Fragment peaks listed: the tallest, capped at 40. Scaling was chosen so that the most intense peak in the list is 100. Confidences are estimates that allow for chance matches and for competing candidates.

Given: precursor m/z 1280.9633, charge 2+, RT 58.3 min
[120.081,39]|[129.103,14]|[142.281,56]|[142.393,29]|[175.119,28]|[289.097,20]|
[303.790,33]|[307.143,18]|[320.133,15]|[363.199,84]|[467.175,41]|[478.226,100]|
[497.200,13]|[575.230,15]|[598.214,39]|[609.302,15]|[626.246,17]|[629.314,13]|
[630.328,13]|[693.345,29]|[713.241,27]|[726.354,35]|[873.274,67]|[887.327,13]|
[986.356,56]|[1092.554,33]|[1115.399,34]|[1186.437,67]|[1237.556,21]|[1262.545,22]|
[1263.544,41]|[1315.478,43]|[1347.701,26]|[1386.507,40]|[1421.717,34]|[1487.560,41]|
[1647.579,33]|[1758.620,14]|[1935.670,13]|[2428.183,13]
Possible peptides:
#1 YGFEEC[+57.0215]QC[+57.0215]TAEAELC[+57.0215]DMC[+57.0215]C[+57.0215]K - 99%
Modifications: carbamidomethylation on C6, carbamidomethylation on C8, carbamidomethylation on C15, carbamidomethylation on C18 and carbamidomethylation on C19
Precursor mass error: -0.9 ppm
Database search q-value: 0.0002
Observed mass: 2559.912 Da
Stretches of unproven order: Y1-E4, C6-Q7, C19-K20
Peaks accounted for:
m/z 873.274: y6
m/z 1186.437: y9
m/z 986.356: y7
m/z 1315.478: y10
m/z 467.175: y3
m/z 1487.560: y12
m/z 1386.507: y11
m/z 120.081: immonium F
m/z 598.214: y4
m/z 1115.399: y8
m/z 1647.579: y13
m/z 713.241: y5
m/z 289.097: internal C[+57.0215]Q
m/z 307.143: y2
m/z 626.246: b5
m/z 1758.620: y14-NH3
m/z 129.103: y1-H2O
m/z 497.200: b4
m/z 1935.670: y15

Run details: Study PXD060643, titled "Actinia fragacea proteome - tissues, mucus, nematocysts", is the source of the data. This sample is of Actinia fragacea origin. Conditions of this sample: extract: SDT buffer protein extract, trypsin digest. The sample was digested using trypsin. The spectra come from Q Exactive HF, and fragmentation was by HCD.